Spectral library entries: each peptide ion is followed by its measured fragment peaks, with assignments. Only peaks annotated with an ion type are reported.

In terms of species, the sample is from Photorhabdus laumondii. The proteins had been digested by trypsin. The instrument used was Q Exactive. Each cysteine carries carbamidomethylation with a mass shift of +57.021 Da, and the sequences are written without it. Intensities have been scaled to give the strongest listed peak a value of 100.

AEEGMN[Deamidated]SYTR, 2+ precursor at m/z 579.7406
84.045 11% [Imm-E-H2O], 102.055 34% [Imm-E]
104.053 15% [Imm-M], 136.076 10% [Imm-Y]
169.061 4% [internal EG-H2O], 173.092 100% [a2]
175.119 15% [y1], 187.071 8% [internal EG]
201.087 100% [b2], 231.097 2% [internal EE-CO]
241.082 6% [internal EE-H2O], 259.092 5% [internal EE]
276.167 8% [y2], 298.103 4% [internal EEG-H2O]
316.113 3% [internal EEG], 330.130 6% [b3]
386.669 4% [y6²⁺], 387.151 5% [b4]
439.230 15% [y3], 526.263 48% [y4]
623.276 6% [y5-H2O], 624.265 6% [y5-NH3]
641.290 78% [y5], 772.328 21% [y6]
829.350 57% [y7], 940.383 11% [y8-H2O]
958.393 60% [y8], 1069.419 4% [y9-H2O]
Confidence in the match: very strong